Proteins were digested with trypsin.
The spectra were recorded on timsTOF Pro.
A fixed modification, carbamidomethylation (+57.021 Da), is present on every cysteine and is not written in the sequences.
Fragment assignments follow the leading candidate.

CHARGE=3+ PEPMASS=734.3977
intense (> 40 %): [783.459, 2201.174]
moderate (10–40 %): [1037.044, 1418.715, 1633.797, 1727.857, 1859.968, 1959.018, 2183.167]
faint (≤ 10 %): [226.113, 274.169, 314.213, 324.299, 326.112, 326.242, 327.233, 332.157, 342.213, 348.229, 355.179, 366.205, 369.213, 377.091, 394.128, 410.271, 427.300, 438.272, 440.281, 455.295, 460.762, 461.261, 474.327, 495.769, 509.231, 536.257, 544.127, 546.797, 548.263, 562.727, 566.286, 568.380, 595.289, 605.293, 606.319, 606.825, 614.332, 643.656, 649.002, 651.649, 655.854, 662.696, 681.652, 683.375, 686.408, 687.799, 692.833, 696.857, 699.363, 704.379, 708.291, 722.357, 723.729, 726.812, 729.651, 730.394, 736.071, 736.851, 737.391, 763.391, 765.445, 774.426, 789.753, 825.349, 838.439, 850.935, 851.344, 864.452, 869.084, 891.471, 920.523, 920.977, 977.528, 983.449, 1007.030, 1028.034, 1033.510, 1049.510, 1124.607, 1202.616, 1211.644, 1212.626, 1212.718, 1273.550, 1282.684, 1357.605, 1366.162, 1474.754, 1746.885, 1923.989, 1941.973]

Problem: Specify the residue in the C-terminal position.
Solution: The residue is lysine (K).

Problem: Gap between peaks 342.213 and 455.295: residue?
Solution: They sit 113.082 apart, and that matches leucine or isoleucine (L/I) (residue mass 113.084).

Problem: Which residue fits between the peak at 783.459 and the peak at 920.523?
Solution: Here the gap is 137.064, a match for histidine (H) with its residue mass of 137.059.

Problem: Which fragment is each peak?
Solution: 2201.174 -> parent | 783.459 -> y7 | 1633.797 -> y14 | 1418.715 -> b12 | 1859.968 -> y16 | 1037.044 -> y18^2+ | 1727.857 -> b15 | 1959.018 -> y17 | 1746.885 -> y15 | 891.471 -> b7 | 1941.973 -> b17 | 686.408 -> y6 | 568.380 -> b5 | 474.327 -> y4 | 455.295 -> b4 | 655.854 -> y12^2+ | 1124.607 -> y10 | 606.825 -> y11^2+ iso1 | 765.445 -> y7-18 | 920.523 -> y8 | 606.319 -> y11^2+ | 737.391 -> y13^2+ | 342.213 -> b3 | 427.300 -> a4 | 1923.989 -> b17-18 | 1211.644 -> y11 | 438.272 -> b4-17 | 314.213 -> a3 | 495.769 -> b8^2+ | 1028.034 -> b18^2+ | 460.762 -> y8^2+ | 326.242 -> int. VLI | 920.977 -> b16^2+

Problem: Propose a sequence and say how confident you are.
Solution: KNVLICYVSGFHPPDITIK
Confidence in the match: 0.99

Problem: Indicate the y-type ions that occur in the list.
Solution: y4, y6, y7, y8, y10, y11, y12, y13, y14, y15, y16, y17 and y18.

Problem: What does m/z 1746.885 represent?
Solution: m/z 1746.885 is labelled y15, which refers to the last 15 residues (ICYVSGFHPPDITIK), charge 1+.

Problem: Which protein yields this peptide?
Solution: Beta-2-microglobulin (LOC113039690, A0A6P6J0E4, Carassius auratus), residues 38 to 56 (shared; other genes: 1).